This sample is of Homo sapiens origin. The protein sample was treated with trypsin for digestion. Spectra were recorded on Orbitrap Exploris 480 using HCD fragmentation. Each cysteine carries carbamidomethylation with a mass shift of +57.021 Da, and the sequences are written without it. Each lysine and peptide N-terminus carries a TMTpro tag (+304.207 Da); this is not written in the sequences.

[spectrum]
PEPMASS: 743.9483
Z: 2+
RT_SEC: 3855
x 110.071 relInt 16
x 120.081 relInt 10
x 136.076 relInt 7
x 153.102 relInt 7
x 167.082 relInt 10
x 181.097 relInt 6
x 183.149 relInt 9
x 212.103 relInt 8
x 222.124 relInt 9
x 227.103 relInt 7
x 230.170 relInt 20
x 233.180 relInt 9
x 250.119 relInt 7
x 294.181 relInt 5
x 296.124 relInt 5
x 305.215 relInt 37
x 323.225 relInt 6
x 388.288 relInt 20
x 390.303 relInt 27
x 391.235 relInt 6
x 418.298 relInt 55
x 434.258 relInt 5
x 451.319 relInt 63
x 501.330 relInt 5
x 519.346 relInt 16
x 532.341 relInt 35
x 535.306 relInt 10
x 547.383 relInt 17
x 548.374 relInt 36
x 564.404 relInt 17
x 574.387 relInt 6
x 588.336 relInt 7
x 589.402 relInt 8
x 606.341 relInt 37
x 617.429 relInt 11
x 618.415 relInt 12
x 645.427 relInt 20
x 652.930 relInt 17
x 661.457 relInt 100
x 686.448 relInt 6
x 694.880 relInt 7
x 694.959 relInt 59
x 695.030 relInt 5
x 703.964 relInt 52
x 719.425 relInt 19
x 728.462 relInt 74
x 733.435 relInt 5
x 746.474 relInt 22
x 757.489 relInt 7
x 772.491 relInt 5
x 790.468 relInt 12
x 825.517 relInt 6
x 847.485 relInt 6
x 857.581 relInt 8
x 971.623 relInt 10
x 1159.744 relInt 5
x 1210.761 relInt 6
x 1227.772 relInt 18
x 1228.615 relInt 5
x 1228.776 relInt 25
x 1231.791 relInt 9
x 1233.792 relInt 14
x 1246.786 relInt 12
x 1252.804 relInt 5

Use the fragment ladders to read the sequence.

A precursor at m/z 743.9483 with charge 2+ means a neutral mass of 1485.882 Da.

y series, C-terminal end first, starting from the mass of water plus a proton (19.018):
y1 451.319: +432.301 = K(+304.21)
y2 564.404: +113.085 = L/I
y3 661.457: +97.053 = P
What is left from the last y ion to MH+: 825.43 = a stretch that the mass alone does not identify

Reading from the N-terminal end, the b series starts at a proton (1.007):
b1 418.298: +417.291 = L/I with the terminal +304.21
b2 532.341: +114.043 = N
b3 645.427: +113.086 = L/I

Joining the ladders at b 645.427 and y 661.457: 181.01 = T(+79.97)

Peptide: INLT[Phospho]PLK | calculated mass: 1485.882 Da. The ladders do not distinguish L from I.

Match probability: 0.99
Fragment ions: intact tag (305.215), a1 (390.303), b1 (418.298), y1 (451.319), b2 (532.341), y6^2 (535.306), y2-NH3 (547.383), y2 (564.404), a3 (617.429), b3 (645.427), y3 (661.457), precursor-H3PO4^2 (694.959), b4-H3PO4 (728.462), b5-H3PO4 (825.517), y5-H3PO4 (857.581), y6-H3PO4 (971.623)